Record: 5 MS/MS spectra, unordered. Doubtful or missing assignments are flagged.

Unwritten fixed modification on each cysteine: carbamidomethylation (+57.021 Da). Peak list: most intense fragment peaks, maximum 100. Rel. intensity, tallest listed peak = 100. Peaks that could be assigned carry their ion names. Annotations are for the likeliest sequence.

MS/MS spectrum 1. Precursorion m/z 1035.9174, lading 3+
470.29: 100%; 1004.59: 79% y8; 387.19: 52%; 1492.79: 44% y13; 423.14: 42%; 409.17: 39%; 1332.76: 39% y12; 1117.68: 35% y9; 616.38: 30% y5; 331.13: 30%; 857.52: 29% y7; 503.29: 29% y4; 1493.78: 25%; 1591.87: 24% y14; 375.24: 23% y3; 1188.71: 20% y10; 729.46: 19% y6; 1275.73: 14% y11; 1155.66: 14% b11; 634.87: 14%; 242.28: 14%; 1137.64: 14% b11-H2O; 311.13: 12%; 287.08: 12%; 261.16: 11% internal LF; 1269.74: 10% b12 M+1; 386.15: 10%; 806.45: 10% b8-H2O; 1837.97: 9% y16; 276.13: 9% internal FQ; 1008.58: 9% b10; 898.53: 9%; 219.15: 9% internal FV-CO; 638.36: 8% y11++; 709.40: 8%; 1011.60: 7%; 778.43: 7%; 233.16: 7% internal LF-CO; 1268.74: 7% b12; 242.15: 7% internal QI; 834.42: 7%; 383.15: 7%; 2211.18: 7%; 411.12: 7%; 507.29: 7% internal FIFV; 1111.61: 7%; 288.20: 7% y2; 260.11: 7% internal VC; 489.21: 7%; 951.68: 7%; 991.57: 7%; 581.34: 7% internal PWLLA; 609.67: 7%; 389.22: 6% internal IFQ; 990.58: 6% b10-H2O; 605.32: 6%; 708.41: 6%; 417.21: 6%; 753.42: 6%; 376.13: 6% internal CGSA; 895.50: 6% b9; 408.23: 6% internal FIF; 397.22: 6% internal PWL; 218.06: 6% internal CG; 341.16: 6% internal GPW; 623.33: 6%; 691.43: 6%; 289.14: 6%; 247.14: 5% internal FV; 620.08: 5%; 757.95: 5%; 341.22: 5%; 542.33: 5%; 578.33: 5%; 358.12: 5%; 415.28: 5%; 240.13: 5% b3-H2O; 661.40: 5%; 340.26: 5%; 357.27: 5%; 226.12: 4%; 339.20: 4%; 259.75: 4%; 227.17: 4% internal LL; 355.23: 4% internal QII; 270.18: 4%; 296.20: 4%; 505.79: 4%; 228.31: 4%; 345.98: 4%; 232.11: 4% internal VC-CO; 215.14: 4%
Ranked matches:
  ASVGPWLLALFIFVVCGSAIFQIIQSIR (99%)
Formula: C149H233N35O35S
Monoisotopic mass: 3104.7249 Da
Bond coverage: 17 of 27
Observed mass: 3104.730 Da

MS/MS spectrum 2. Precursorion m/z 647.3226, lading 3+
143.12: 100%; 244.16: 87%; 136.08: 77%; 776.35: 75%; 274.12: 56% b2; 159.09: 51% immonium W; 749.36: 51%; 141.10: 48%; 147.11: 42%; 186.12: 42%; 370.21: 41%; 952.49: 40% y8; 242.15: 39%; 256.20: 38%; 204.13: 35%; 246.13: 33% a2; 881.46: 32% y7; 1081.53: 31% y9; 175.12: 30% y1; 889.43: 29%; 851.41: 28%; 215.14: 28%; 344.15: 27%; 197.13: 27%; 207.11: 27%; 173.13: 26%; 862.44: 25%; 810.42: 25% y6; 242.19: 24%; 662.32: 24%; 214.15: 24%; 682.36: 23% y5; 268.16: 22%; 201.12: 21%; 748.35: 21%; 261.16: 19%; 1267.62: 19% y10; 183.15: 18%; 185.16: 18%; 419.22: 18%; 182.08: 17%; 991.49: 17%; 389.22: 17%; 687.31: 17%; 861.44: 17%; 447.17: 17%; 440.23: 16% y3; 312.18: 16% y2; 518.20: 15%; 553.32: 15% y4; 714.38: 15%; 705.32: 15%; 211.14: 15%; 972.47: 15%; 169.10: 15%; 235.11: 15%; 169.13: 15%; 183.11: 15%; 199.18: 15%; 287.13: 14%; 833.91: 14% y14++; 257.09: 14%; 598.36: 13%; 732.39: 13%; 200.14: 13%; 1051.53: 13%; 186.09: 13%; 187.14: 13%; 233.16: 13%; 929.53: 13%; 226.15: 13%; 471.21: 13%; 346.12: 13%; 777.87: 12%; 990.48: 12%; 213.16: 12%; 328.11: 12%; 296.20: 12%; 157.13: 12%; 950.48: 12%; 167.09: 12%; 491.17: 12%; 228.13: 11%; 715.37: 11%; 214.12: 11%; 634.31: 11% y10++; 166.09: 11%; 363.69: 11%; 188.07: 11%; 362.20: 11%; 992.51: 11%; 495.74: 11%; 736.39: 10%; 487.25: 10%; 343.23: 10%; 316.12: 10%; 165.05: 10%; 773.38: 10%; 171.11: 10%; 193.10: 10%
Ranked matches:
  LCLTGQWEAAQELQHR (99%)
Formula: C83H130N26O26S
Monoisotopic mass: 1938.9370 Da
Bond coverage: 11 of 15
Observed mass: 1938.946 Da

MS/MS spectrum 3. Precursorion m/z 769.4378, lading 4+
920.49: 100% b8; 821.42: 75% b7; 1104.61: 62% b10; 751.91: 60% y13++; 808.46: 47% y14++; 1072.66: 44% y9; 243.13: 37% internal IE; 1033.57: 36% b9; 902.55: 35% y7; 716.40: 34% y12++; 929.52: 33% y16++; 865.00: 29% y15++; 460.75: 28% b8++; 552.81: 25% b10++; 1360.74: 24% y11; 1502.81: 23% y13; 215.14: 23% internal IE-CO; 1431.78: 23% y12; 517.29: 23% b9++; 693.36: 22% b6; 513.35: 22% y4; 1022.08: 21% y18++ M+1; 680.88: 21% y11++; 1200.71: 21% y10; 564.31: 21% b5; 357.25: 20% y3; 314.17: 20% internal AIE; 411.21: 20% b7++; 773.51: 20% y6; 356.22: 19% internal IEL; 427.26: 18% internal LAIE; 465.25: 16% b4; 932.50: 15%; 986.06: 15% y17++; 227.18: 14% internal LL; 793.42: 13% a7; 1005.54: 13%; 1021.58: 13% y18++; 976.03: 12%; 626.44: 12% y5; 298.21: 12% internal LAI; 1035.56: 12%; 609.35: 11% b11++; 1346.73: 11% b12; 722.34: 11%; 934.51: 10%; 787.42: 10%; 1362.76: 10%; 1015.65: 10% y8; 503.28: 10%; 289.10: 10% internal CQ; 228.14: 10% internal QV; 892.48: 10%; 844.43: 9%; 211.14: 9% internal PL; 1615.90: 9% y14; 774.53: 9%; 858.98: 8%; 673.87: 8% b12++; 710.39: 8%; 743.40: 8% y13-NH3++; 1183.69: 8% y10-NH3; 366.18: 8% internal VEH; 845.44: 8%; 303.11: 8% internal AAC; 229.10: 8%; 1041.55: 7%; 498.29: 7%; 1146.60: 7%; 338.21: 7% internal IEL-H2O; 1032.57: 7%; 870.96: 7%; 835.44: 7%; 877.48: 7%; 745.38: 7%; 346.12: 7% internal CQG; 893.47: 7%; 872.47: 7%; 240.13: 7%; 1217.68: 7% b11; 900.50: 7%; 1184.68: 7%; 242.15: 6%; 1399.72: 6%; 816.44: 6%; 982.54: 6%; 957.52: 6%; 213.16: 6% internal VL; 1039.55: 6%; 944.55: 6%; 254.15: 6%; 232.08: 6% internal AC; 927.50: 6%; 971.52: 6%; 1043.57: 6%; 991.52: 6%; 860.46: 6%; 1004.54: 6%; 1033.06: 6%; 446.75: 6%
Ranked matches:
  VVEHVEQVLAIELLAACQGIEFLRPLK (90%)
Formula: C140H232N36O39S
Monoisotopic mass: 3073.6998 Da
Bond coverage: 21 of 26
Observed mass: 3073.722 Da

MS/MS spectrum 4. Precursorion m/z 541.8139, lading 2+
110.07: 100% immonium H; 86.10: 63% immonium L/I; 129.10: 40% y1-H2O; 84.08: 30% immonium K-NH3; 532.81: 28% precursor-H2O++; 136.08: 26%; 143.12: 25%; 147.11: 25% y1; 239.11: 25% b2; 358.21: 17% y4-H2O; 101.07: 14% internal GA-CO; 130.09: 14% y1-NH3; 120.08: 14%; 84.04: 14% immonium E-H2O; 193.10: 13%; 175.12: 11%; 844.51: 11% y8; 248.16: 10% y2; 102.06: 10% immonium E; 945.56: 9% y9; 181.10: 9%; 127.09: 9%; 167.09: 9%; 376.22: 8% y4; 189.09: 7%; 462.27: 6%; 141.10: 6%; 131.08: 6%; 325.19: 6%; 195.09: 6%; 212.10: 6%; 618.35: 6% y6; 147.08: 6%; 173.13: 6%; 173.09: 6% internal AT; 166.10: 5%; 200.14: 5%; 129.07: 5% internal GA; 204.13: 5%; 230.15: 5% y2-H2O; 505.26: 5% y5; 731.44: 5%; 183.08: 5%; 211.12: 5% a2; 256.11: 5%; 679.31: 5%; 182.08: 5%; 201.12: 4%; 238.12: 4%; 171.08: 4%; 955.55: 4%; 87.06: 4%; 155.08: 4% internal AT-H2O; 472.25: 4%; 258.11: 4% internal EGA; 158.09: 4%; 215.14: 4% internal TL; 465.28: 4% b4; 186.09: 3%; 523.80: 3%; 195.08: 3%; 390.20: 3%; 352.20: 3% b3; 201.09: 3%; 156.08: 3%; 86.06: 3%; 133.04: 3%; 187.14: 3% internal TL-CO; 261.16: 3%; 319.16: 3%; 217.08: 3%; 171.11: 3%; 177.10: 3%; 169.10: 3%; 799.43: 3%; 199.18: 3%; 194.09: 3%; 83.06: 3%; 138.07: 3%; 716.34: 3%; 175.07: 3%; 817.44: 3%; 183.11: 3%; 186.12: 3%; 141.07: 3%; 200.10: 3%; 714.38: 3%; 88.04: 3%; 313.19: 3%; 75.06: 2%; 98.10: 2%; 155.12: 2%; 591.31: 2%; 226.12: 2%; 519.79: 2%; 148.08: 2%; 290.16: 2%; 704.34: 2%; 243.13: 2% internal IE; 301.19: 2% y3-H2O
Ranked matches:
  HTLIIEGATK (99%)
Formula: C48H83N13O15
Monoisotopic mass: 1081.6132 Da
Bond coverage: 8 of 9
Observed mass: 1081.613 Da

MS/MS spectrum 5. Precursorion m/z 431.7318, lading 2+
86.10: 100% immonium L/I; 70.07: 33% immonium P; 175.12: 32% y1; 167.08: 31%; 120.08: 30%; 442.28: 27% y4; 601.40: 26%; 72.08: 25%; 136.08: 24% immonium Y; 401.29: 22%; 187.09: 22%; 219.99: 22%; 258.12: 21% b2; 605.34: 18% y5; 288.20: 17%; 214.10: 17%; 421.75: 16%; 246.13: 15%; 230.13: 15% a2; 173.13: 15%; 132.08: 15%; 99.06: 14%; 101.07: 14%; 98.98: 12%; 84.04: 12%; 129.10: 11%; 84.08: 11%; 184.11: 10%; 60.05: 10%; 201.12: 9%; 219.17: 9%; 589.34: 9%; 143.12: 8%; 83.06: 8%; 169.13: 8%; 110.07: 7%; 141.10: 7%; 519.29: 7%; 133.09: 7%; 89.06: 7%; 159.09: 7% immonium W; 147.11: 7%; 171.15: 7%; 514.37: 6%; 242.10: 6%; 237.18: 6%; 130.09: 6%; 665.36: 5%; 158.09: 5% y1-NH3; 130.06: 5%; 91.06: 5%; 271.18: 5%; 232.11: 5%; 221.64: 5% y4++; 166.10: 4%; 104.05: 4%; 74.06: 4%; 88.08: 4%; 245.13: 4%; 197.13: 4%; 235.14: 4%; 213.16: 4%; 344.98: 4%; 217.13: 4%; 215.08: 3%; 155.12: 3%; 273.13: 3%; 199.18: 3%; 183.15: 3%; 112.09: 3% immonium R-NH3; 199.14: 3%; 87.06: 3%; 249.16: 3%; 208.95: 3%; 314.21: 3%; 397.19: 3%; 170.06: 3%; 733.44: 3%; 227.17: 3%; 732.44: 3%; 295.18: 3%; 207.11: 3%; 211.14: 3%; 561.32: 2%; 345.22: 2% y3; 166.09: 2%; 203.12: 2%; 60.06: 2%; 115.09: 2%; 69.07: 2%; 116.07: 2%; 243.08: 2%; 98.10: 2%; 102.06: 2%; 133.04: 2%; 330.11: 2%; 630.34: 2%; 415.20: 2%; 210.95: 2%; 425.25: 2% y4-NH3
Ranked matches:
  AWYPLGR (35%)
  another sequence or form (65%)
Observed mass: 861.449 Da

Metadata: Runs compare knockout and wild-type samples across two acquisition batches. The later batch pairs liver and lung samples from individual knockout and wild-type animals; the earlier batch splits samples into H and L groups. Proteolysis: trypsin. For these spectra the fragmentation method was HCD.